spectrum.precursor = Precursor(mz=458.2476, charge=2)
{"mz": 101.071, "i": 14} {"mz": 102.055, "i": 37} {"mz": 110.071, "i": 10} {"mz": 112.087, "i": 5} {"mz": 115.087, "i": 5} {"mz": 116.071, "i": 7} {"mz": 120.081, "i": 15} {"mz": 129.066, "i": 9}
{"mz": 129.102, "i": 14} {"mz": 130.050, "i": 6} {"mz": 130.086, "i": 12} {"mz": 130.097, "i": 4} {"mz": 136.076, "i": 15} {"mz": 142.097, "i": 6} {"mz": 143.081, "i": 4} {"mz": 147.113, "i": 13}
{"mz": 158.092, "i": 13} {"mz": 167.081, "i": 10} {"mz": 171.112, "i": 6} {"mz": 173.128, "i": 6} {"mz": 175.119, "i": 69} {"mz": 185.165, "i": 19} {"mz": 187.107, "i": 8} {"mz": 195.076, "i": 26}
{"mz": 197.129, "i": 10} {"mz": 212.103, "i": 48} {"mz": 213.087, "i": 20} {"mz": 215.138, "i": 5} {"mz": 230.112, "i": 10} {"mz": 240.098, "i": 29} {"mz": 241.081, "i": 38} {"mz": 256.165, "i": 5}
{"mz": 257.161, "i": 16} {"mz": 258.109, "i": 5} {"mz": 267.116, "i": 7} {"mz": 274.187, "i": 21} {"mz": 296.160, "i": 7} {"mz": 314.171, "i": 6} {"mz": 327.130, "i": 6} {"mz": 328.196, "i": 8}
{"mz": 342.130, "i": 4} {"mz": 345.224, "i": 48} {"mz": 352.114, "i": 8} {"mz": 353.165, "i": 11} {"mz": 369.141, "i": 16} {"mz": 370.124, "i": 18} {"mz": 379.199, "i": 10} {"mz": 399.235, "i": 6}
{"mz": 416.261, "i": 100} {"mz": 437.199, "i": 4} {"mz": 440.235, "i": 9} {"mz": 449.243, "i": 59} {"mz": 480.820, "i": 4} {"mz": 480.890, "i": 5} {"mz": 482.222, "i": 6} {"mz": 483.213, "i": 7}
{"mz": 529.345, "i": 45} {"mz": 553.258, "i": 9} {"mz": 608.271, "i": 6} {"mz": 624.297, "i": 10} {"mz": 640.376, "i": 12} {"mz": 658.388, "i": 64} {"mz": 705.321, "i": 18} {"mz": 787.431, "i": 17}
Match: QEELAAVR
Confidence in the match: confident, 99%
PTMs: none
Elemental formula: C38H66N12O14
Monoisotopic mass: 914.4821 Da
Error: -1.6 ppm
Cleavages seen: 7 of 7
Precursor neutral mass: 914.481 Da
Order not fixed by the main ion series: none
Fragment assignments: 101.071 -> a1; 102.055 -> immonium E; 112.087 -> immonium R-17; 115.087 -> internal AA-28; 143.081 -> internal AA; 158.092 -> y1-17; 171.112 -> internal AV; 175.119 -> y1; 230.112 -> a2; 240.098 -> b2-18; 241.081 -> b2-17; 256.165 -> internal LAA; 257.161 -> y2-17; 258.109 -> b2; 274.187 -> y2; 296.160 -> internal ELA-18; 314.171 -> internal ELA; 328.196 -> y3-17; 345.224 -> y3; 369.141 -> b3-18; 370.124 -> b3-17; 399.235 -> y4-17; 416.261 -> y4; 449.243 -> prec-18^2; 482.222 -> b4-18; 483.213 -> b4-17; 529.345 -> y5; 553.258 -> b5-18; 624.297 -> b6-18; 640.376 -> y6-18; 658.388 -> y6; 787.431 -> y7

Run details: The sample under study is from Drosophila melanogaster. Enzymatic digestion was performed using trypsin. Which instrument and fragmentation? Q Exactive and HCD.